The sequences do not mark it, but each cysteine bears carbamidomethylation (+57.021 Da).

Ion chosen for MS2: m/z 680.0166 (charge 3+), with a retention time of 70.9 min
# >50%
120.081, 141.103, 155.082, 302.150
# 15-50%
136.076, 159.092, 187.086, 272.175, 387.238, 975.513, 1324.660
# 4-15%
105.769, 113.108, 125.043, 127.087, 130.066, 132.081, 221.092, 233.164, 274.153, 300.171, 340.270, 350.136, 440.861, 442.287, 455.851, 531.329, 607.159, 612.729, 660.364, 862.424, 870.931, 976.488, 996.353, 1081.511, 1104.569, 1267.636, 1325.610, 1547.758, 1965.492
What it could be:
  LWPGFIGYELSDEIRDK	high
Error: +3.5 ppm
Explained intensity: 46%
Backbone bonds with an ion: 8 of 16
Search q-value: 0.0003
From protein: Peptidase Do (HMPREF9195_00535, A0AA87NSB3)
Order taken from the database: L1-W2, P3-I6, S11-D12, I14-K17
Peak assignments:
120.081 → imm. F
136.076 → imm. Y
159.092 → imm. W
272.175 → a2
300.171 → b2
302.150 → int. PGF
350.136 → int. GYE
531.329 → y4
660.364 → y5
862.424 → y7
975.513 → y8
1104.569 → y9
1267.636 → y10
1324.660 → y11

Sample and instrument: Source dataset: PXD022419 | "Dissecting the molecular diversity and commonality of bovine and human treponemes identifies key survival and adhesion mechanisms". Sample conditions: material: cell pellet. The protein sample was treated with trypsin for digestion. Spectra from Q Exactive.